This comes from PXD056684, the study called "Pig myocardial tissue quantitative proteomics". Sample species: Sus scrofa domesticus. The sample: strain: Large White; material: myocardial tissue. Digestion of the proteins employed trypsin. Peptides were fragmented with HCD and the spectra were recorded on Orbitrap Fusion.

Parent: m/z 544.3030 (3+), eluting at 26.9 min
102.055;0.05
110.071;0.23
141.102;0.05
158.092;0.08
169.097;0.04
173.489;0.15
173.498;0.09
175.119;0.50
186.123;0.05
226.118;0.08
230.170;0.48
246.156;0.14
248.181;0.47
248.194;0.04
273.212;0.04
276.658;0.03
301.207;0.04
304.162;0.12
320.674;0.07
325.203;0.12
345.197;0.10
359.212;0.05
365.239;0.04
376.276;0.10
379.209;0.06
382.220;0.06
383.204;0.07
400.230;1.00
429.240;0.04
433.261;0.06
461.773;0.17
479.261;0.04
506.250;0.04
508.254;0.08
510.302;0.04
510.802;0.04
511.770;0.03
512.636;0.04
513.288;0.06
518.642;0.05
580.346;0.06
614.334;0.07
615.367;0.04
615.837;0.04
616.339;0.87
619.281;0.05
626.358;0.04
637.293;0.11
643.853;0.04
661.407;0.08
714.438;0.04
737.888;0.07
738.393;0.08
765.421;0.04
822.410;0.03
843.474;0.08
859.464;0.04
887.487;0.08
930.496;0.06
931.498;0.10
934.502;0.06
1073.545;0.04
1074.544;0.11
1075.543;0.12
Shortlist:
1. (+229.16)-DYK(+229.16)GPPDPQR	confident
Monoisotopic mass: 1629.8881 Da
Precursor error: -0.5 ppm
Explained intensity: 48%
Bonds covered: 6 of 9
Protein's organism: Sus scrofa
Order taken from the database: Y2-K3, P6-D7, P8-Q9
Peak annotations: 158.092 -> y1-NH3+ | 175.119 -> y1+ | 226.118 -> PQ internal | 230.170 -> tag ion | 345.197 -> b1+ | 382.220 -> y3-H2O+ | 383.204 -> y3-NH3+ | 400.230 -> y3+ | 433.261 -> b3++ | 461.773 -> b4++ | 510.302 -> b5++ | 510.802 -> b5++ isotope | 616.339 -> b7++ | 643.853 -> y9++